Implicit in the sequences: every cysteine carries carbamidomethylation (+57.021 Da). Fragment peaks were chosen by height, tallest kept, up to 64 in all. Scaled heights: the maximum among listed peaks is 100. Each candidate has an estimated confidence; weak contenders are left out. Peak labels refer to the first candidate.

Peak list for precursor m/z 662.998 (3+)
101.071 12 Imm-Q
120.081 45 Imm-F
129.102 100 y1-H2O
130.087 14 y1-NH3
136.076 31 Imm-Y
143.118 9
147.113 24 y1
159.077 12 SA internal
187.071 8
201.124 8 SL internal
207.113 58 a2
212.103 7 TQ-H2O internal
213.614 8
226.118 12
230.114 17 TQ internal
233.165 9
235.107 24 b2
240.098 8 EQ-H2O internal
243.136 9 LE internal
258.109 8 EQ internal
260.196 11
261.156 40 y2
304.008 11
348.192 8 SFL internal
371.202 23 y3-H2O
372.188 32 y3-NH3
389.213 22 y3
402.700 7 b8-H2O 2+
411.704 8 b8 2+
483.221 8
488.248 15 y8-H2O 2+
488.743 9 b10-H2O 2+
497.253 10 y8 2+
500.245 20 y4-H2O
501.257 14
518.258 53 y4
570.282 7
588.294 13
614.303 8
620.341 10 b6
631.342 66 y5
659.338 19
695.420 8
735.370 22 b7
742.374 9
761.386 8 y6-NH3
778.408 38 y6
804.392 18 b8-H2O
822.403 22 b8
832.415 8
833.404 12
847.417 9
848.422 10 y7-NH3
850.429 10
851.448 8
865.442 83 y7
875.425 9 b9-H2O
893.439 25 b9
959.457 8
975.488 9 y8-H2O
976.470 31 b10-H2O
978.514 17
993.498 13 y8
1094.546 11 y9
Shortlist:
1. AYKGSLDSATQSFLEQNK	secure, 99%
Formula: C86H135N23O31; Matched intensity: 81%; Bond coverage: 13 of 17; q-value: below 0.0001; Taxon: Helicobacter cinaedi; Residues the ladder does not order: A1-Y2, K3-L6

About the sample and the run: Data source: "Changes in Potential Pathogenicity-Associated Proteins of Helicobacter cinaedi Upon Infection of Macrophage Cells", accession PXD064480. Organism of origin: Helicobacter cinaedi CCUG 18818 = ATCC BAA-847. Bacterial cells lysed in SDS/urea, reduced with DTT, alkylated with iodoacetamide, trypsin digested, StageTip desalted; nanoLC on 50 cm C18 column, Q Exactive HF-X DDA top-15 HCD; Mascot and X! Tandem search. The sample: strain: ATCC BAA-847. Enzyme used for proteolysis: trypsin.